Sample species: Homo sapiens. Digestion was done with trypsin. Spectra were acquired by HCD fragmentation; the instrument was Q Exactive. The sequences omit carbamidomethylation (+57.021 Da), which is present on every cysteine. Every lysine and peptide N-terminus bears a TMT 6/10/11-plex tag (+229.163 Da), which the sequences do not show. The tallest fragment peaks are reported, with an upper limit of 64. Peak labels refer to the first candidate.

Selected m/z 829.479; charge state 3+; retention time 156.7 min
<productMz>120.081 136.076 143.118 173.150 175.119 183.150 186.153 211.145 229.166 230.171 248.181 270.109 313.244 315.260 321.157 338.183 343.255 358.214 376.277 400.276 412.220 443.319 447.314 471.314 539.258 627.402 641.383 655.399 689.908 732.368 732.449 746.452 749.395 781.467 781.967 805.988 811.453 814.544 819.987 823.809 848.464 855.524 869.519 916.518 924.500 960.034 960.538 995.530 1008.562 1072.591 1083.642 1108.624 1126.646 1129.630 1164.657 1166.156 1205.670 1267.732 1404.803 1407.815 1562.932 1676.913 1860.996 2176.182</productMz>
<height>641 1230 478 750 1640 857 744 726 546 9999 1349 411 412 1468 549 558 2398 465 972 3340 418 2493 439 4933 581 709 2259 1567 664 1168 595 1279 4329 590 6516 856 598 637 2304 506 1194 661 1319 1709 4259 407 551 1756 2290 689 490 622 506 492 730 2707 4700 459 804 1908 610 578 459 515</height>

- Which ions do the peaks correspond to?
  - 175.119: y_1
- 338.183: y_2
- 539.258: y_4
- 749.395: y_6
- 848.464: y_7
- 995.530: y_8
- 1108.624: y_9
- 1205.670: y_10
- 1562.932: y_11
- 781.967: y_11++
- 916.518: y_14++
- 960.034: y_15++
- 1008.562: y_16++
- 1072.591: y_18++
- 343.255: b_1
- 400.276: b_2
- 471.314: b_3
- 655.399: b_5
- 924.500: b_8
- 641.383: b_9++
- 689.908: b_10++
- 746.452: b_11++
- 819.987: b_12++
- 869.519: b_13++
- 321.157: y_2-NH3
- 732.368: y_6-NH3
- 315.260: a_1
- 443.319: a_3
- 627.402: a_5
- 823.809: parent-NH3+++
- 183.150: internal-PI-CO
- 211.145: internal-PI
- 270.109: internal-PGD
- 358.214: internal-PIF
- 412.220: internal-PLSN
- 811.453: internal-PSPGDK
- 120.081: imm. F
- 136.076: imm. Y
- 230.171: intact tag
- 960.538: y_15++ M+1

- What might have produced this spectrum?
  LGAPSPGDKPIFVPLSNYR
Reliability: 99%

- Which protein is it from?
  Napsin-A (NAPSA, O96009), residues 56 to 74.

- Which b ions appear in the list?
  b1, b2, b3, b5, b8, b9, b10, b11, b12 and b13.

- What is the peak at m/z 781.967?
  m/z 781.967 = y_11++; the last 11 residues (KPIFVPLSNYR), charge 2+.